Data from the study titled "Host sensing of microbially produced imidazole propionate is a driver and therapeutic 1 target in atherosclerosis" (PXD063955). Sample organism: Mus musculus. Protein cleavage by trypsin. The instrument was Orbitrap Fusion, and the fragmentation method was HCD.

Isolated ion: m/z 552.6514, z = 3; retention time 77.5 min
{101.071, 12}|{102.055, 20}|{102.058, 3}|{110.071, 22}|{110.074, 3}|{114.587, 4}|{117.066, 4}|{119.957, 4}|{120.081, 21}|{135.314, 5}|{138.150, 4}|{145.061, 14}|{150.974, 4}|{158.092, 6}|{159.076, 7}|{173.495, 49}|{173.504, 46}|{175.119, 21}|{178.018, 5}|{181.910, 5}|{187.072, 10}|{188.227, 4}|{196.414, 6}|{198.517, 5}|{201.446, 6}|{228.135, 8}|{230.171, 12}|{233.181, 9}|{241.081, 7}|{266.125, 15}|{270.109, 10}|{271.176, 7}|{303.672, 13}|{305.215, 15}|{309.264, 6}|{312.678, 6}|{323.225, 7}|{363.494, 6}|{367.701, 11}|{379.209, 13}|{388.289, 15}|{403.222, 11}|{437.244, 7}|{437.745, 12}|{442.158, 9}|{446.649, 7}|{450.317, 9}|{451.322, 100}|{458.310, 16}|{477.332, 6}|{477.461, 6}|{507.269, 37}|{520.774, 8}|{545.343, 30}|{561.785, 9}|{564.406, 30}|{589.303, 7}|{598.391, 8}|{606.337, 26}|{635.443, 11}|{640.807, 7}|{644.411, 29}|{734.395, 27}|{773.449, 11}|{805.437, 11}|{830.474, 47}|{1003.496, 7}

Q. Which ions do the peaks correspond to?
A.
mz,ion
101.07,immonium Q
102.06,immonium E
110.07,immonium H
266.13,b2
303.67,b5^2
305.22,intact tag
367.70,b6^2
379.21,b3
403.22,b7^2
451.32,y1
507.27,b4
564.41,y2
606.34,b5
635.44,y3
734.40,b6
805.44,b7
1003.50,b9-H2O

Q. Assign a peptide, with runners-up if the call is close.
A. HQLQVQAESALK[+304.2071]
Confidence in the match: secure

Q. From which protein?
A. Early endosome antigen 1 (Eea1, Q8BL66), residues 899 to 910.